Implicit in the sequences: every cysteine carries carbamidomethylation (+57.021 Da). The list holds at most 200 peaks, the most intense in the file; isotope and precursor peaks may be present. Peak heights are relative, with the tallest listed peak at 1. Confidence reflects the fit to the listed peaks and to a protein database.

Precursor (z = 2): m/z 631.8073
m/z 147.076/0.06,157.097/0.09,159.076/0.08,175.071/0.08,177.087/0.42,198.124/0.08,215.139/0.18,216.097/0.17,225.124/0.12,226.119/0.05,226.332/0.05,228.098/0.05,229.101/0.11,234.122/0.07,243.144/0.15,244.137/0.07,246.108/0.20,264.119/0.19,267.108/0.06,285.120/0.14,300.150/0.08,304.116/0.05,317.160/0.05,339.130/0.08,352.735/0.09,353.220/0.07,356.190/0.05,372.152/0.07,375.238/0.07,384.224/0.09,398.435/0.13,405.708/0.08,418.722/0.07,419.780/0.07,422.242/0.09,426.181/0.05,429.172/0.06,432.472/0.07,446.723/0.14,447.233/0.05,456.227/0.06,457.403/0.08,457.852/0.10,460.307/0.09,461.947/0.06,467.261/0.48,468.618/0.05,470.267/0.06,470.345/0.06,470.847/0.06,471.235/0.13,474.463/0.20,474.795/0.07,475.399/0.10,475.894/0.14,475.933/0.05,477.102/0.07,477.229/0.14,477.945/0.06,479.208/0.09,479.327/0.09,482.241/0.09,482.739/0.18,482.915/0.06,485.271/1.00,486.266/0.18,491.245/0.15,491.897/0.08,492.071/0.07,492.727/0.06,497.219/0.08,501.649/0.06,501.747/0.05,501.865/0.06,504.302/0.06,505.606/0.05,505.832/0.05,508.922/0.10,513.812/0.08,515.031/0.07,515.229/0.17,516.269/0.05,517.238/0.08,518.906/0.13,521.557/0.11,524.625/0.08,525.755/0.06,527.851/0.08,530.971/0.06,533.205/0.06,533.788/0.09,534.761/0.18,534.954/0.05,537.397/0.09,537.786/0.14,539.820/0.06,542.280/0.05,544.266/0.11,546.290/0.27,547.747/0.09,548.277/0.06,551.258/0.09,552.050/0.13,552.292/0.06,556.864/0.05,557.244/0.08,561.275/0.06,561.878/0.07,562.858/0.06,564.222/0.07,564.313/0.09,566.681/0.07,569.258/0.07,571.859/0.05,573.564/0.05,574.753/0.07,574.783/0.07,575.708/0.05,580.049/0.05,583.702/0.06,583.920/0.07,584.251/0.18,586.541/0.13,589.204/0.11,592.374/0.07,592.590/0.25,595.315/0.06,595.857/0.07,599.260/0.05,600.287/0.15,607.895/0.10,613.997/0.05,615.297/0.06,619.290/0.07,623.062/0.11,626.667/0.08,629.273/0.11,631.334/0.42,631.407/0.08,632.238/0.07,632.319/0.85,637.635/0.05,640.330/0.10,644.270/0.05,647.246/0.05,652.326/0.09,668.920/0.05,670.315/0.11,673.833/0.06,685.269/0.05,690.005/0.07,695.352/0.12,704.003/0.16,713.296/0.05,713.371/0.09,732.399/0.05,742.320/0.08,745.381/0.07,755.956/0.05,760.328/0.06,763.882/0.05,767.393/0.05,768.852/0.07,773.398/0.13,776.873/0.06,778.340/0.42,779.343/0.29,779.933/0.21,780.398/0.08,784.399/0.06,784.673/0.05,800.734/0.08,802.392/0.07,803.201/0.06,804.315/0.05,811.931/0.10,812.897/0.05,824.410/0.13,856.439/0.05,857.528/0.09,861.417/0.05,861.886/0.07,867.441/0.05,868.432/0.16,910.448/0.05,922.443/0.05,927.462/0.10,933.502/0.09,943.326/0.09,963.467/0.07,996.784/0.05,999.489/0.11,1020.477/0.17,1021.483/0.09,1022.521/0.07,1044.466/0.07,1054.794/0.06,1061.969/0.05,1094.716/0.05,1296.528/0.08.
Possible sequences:
1. ELK[GG]PMASGASSA, 0.99
Modified residues: a diglycine remnant of ubiquitin on K3
Molecular formula: C51H87N15O20S
Theoretical neutral mass: 1261.5973 Da
Precursor error: +2.2 ppm
Backbone bonds with an ion: 5 of 11
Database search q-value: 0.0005
Protein's organism: Homo sapiens
Neutral mass: 1261.600 Da
Assigned peaks: 485.271 -> b3, 467.261 -> b3-H2O, 778.340 -> y9, 177.087 -> y2, 779.343 -> y9 M+1, 246.108 -> y3-H2O, 264.119 -> y3, 215.139 -> a2, 534.761 -> b10-H2O 2+, 1020.477 -> y10, 216.097 -> internal ASG, 515.229 -> internal PMASGA, 491.245 -> b9-H2O 2+, 471.235 -> internal K[GG]PM, 695.352 -> b5-H2O, 225.124 -> b2-H2O, 999.489 -> b9, 564.313 -> b4-H2O, 479.208 -> y6, 1021.483 -> y10 M+1, 159.076 -> y2-H2O, 784.399 -> b6, 760.328 -> y9-H2O, 910.448 -> b8-H2O

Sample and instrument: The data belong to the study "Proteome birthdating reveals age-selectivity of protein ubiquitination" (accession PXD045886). Organism: Homo sapiens. Sample conditions: treatment: vehicle (DMSO). The peptides result from digestion with trypsin. The mass spectrometer used was Orbitrap Fusion Lumos, with HCD as the fragmentation method.